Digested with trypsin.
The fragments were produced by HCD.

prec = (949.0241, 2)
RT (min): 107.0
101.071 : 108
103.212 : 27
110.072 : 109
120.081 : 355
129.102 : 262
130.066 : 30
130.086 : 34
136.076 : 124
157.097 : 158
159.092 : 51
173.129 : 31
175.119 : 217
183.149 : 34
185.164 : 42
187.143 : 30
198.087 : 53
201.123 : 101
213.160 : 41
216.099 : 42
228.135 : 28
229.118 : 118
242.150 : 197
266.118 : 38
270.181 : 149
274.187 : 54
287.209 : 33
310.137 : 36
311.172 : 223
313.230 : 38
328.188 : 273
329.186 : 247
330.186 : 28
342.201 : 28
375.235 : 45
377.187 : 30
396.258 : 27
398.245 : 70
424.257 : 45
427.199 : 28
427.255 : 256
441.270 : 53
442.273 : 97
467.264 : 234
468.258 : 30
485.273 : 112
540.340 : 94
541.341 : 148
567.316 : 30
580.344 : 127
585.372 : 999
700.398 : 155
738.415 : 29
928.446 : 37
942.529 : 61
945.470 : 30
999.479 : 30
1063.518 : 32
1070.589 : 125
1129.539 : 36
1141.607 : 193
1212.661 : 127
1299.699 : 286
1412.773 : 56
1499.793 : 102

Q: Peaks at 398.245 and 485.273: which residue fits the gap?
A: The residue matching the gap of 87.028 is serine (S), residue mass 87.032.

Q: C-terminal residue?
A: Arginine (R).

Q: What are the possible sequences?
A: (carb)-ILQSLSAAQELDPLTVR
Chance of being right: 0.99

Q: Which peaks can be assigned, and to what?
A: y1+ 175.12; y2+ 274.19; y3+ 375.24; y5+ 585.37; y6+ 700.40; y8+ 942.53; y9+ 1070.59; y10+ 1141.61; y11+ 1212.66; y12+ 1299.70; y13+ 1412.77; y14+ 1499.79; b1+ 157.10; b2+ 270.18; b3+ 398.25; b4+ 485.27; b4-H2O+ 467.26; b5-H2O+ 580.34; b7-H2O+ 738.42; a1+ 129.10; internal SL-CO 173.13; internal QS-H2O 198.09; internal SL 201.12; internal QS 216.10; internal LD 229.12; internal LQ 242.15; imm. Q 101.07